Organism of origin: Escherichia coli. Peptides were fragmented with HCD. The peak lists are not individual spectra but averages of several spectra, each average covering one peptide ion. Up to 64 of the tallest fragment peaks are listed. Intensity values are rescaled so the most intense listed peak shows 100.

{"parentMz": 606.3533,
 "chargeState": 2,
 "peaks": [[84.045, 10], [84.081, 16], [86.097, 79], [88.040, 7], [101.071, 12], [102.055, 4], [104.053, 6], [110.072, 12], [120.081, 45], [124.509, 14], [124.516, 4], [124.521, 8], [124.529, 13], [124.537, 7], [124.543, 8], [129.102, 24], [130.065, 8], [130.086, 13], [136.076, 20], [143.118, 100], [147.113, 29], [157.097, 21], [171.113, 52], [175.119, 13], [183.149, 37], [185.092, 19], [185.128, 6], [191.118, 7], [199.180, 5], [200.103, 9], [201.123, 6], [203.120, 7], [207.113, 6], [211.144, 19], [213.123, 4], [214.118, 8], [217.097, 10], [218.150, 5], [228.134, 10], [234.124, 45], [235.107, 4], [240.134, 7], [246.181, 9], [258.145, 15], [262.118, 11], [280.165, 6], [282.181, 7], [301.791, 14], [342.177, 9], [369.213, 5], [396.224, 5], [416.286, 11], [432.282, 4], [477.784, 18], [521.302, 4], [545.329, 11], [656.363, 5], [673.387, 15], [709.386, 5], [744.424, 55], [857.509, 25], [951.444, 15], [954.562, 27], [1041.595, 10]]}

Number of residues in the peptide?
Residue count: 12.

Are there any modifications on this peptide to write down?
No modifications to list.

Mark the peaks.
147.113 is y1, 246.181 is y2, 416.286 is y4, 545.329 is y5, 673.387 is y6, 744.424 is y7, 857.509 is y8, 954.562 is y9, 477.784 is y9(2+), 1041.595 is y10, 521.302 is y10(2+), 171.113 is b2, 258.145 is b3, 129.102 is y1-H2O, 130.086 is y1-NH3, 656.363 is y6-NH3, 240.134 is b3-H2O, 143.118 is a2, 157.097 is int(SP-CO), 183.149 is int(PL-CO), 185.092 is int(SP), 185.128 is int(LA), 200.103 is int(AQ), 201.123 is int(IS), 211.144 is int(PL), 282.181 is int(PLA), 369.213 is int(SPLA), 84.045 is imm(E-H2O), 84.081 is imm(K-NH3), 86.097 is imm(L/I), 101.071 is imm(Q), 102.055 is imm(E)

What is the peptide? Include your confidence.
{"GISPLAQEGLVK": "confident, 99%"}

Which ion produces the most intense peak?
m/z 143.118 is a2: the first 2 residues (GI), charge 1+, minus CO.

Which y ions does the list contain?
y1, y2, y4, y5, y6, y7, y8, y9 and y10.

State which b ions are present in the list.
b2 and b3.